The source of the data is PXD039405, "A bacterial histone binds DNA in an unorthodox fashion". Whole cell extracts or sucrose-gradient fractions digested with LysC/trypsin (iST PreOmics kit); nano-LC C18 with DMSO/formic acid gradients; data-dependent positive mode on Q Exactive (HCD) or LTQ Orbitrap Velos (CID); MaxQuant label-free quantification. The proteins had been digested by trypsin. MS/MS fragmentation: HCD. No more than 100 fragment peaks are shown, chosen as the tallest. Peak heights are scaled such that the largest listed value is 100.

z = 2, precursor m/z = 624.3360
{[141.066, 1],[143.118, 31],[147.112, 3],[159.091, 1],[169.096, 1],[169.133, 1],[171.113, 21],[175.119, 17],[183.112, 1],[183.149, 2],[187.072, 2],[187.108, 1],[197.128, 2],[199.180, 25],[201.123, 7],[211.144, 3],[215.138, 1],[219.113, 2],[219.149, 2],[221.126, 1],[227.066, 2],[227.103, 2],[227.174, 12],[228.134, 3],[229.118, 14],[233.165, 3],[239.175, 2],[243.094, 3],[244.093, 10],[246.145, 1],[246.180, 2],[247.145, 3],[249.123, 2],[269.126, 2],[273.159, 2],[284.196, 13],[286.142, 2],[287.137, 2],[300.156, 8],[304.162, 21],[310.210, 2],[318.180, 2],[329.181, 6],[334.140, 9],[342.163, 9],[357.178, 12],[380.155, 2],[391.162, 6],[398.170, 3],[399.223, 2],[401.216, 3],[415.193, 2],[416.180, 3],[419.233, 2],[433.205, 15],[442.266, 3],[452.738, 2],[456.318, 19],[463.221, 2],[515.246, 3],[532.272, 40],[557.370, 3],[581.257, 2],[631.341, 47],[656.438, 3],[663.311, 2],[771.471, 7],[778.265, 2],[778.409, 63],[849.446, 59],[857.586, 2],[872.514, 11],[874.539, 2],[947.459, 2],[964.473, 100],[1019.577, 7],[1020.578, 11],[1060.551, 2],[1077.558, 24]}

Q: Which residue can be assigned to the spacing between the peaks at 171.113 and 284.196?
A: The gap amounts to 113.083; the matching residue is leucine or isoleucine (L/I) at residue mass 113.084.

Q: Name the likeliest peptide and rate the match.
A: GLIDAFVVEER
Probability: 99%
Lower-ranked matches: nothing close

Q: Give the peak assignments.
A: y1 175.119 | y2 304.162 | y3 433.205 | y4 532.272 | y5 631.341 | y6 778.409 | y7 849.446 | y8 964.473 | y9 1077.558 | b2 171.113 | b3 284.196 | b4 399.223 | y2-NH3 287.137 | y3-H2O 415.193 | y3-NH3 416.180 | y4-NH3 515.246 | a2 143.118 | internal-DA 187.072 | internal-LI-CO 199.180 | internal-ID-CO 201.123 | internal-AF 219.113 | internal-FV-CO 219.149 | internal-LI 227.174 | internal-ID 229.118 | internal-FV 247.145 | internal-IDA 300.156 | internal-AFV 318.180 | internal-DAF 334.140

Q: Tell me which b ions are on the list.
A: b2, b3 and b4.

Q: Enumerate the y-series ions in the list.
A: y1, y2, y3, y4, y5, y6, y7, y8 and y9.

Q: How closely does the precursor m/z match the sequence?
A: Against the calculated m/z of 624.3352, the error is +1.4 ppm.